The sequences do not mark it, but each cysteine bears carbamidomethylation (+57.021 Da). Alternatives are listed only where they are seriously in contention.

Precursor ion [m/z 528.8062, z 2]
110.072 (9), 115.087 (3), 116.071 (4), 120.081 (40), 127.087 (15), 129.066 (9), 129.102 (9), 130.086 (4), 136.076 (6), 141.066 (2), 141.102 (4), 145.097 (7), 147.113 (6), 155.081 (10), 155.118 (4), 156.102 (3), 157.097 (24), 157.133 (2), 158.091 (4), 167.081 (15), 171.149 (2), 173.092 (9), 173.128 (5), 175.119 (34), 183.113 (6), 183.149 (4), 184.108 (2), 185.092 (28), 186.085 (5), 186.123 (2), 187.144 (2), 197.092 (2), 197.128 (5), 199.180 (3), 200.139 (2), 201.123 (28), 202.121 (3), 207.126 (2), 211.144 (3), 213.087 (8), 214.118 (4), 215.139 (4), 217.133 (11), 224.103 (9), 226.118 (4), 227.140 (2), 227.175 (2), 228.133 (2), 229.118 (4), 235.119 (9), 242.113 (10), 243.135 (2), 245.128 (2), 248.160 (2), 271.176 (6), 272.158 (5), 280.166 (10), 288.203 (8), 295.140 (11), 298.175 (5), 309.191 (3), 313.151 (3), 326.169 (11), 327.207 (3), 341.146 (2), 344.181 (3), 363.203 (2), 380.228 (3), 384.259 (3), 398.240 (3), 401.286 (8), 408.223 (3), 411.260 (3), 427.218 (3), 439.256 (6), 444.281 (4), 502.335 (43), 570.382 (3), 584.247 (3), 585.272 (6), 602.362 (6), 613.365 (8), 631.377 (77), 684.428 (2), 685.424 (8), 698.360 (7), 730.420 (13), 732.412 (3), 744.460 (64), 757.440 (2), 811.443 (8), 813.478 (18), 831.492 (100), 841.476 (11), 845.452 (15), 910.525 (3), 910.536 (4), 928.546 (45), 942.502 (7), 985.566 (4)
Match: AGPSLETLLR
Probability correct: 0.99
Calculated monoisotopic mass: 1055.5975 Da; Error: +0.3 ppm; Backbone bonds with an ion: 9 of 9; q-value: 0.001; Measured neutral mass: 1055.598 Da; Order not shown by the fragments: none
Annotation: [(127.087, "internal GP-CO"), (129.066, "b2"), (155.081, "internal GP"), (157.097, "internal PS-CO"), (158.091, "y1-NH3"), (167.081, "internal PS-H2O"), (173.128, "internal SL-CO"), (175.119, "y1"), (183.113, "internal SL-H2O"), (185.092, "internal PS"), (187.144, "internal TL-CO"), (197.128, "internal TL-H2O"), (199.180, "internal LL-CO"), (201.123, "internal SL"), (215.139, "internal TL"), (224.103, "internal GPS-H2O"), (226.118, "b3"), (227.175, "internal LL"), (242.113, "internal GPS"), (243.135, "internal LE"), (271.176, "y2-NH3"), (280.166, "internal PSL-H2O"), (288.203, "y2"), (295.140, "b4-H2O"), (298.175, "internal PSL"), (313.151, "b4"), (326.169, "internal LET-H2O"), (344.181, "internal LET"), (384.259, "y3-NH3"), (401.286, "y3"), (408.223, "b5-H2O"), (427.218, "internal PSLE"), (502.335, "y4"), (613.365, "y5-H2O"), (631.377, "y5"), (744.460, "y6"), (813.478, "y7-H2O"), (831.492, "y7"), (910.536, "y8-H2O"), (928.546, "y8"), (985.566, "y9")]

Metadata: The study's record names Spodoptera frugiperda and Trichoplusia ni. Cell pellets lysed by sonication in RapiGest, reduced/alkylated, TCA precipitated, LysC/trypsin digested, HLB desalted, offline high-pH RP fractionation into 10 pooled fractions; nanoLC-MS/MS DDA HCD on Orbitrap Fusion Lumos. Recorded for this sample: strain: Sf21; material: cells; extract: tryptic peptides, high pH reversed-phase prefractionated; method: MaxQuant Andromeda peak list, HCD FTMS. The sample was digested using trypsin. The software merged each recognised isotope cluster into one peak at charge 1.